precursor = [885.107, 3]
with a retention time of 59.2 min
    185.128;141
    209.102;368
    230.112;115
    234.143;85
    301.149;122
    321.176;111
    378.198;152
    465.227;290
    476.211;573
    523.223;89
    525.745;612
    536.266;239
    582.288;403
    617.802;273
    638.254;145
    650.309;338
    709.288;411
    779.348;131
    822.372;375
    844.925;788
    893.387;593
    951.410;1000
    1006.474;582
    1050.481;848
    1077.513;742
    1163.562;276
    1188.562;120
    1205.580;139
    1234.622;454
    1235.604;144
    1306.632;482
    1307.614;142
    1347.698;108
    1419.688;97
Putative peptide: AHNEADALEVLALTQAINENASGSSK (prob. 0.99)
Matched intensity: 91%
Measured neutral mass: 2652.299 Da
Order not fixed by the main ion series: A1-H2, N3-A5, S25-K26
Fragment assignments: internal AL at 185.128 | b2 at 209.102 | internal TQ at 230.112 | y2 at 234.143 | internal TQA at 301.149 | y3 at 321.176 | y4 at 378.198 | y5 at 465.227 | b9 2+ at 476.211 | b5 at 523.223 | b10 2+ at 525.745 | y6 at 536.266 | b11 2+ at 582.288 | b12 2+ at 617.802 | b6 at 638.254 | y7 at 650.309 | b7 at 709.288 | y8 at 779.348 | b8 at 822.372 | y9 at 893.387 | b9 at 951.410 | y10 at 1006.474 | b10 at 1050.481 | y11 at 1077.513 | b11 at 1163.562 | y12-NH3 at 1188.562 | y12 at 1205.580 | b12 at 1234.622 | y13 at 1306.632 | b13 at 1347.698 | y14 at 1419.688

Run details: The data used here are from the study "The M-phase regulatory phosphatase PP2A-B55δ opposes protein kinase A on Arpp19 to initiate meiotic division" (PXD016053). The sample originates from Xenopus laevis. Proteolysis: trypsin. These spectra were measured on Q Exactive Plus.